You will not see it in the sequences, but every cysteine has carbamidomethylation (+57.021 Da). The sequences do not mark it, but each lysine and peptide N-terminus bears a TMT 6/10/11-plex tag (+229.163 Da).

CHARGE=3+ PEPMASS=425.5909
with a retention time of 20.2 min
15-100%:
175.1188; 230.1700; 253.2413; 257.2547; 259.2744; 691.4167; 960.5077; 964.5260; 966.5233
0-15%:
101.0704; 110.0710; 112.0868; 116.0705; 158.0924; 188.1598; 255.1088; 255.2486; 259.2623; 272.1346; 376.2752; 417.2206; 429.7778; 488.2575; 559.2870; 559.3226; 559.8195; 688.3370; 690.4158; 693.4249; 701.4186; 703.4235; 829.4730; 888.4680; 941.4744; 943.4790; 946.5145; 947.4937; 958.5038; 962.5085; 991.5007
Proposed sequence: KEAAQNR, probable
Molecular formula: C48[13C]8H97N15[15N]2O16 | Monoisotopic mass: 1273.7508 Da | Explained intensity: 16% | Order taken from the database: E2-A3, Q5-N6
Explained peaks:
- 101.0704: imm. Q
- 112.0868: imm. R-NH3
- 158.0924: y1-NH3+
- 175.1188: y1+
- 230.1700: tag ion
- 272.1346: y2-NH3+
- 417.2206: y3+
- 429.7778: b4++
- 488.2575: y4+
- 688.3370: y6+

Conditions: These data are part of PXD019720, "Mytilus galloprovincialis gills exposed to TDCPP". Sample origin: Mytilus galloprovincialis. Experimental condition: run type: fraction series; material: gills; mixed conditions: control, solvent control (acetone) and TDCPP 10 µg/L at 7 and 28 days; extract: high pH reversed-phase peptide fraction; fraction: fraction 4. Cleaved with trypsin. Mass spectrometer used: LTQ Orbitrap Elite.